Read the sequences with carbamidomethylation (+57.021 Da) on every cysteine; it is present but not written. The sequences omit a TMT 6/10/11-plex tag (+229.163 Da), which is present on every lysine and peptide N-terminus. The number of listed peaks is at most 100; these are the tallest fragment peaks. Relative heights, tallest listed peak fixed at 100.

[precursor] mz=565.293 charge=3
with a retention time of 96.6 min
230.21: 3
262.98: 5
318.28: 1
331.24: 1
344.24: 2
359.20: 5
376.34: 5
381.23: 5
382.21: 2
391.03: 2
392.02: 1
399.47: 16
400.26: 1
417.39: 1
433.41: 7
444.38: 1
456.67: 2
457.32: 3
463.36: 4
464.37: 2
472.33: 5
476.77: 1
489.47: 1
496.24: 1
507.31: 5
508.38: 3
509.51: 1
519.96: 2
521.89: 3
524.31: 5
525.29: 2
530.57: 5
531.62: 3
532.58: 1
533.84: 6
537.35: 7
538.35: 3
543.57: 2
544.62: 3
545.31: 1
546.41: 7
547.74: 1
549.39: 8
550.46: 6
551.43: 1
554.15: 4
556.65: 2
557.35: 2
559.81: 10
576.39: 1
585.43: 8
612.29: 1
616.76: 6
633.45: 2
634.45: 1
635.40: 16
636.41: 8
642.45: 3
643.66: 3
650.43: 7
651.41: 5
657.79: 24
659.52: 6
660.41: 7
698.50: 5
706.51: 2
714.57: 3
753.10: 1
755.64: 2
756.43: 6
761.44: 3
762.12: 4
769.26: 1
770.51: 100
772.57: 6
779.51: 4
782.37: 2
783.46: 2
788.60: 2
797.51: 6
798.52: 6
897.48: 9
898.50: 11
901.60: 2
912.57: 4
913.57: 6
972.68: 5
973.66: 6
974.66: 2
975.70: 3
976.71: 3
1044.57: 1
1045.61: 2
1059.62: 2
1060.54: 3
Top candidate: NYQFDFLRPQH - 99%
PTMs: only the fixed ones; Order taken from the database: N1-Y2, P9-H11
Peak annotations: y3+ at 381.23, y4+ at 537.35, y5+ at 650.43, y6+ at 797.51, y6++ at 399.47, y7+ at 912.57, y8+ at 1059.62, b2+ at 507.31, b3+ at 635.40, b4+ at 782.37, b5+ at 897.48, b6+ at 1044.57, b8++ at 657.79, y4+ isotope at 538.35, b3+ isotope at 636.41

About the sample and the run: The sample analysed here came from Homo sapiens. Conditions of this sample: run type: fraction series; strain: Jurkat; material: cells; health: T-cell acute lymphoblastic leukemia cell line; time: 4 hours; tmt channels: vehicle (DMSO) x3, ALV1 1 µM, ALV2 1 µM; fraction: 16. Protease used: trypsin. Mass spectrometer Orbitrap Fusion Lumos, fragmentation CID. Expect fragment mass errors of up to 0.5 m/z.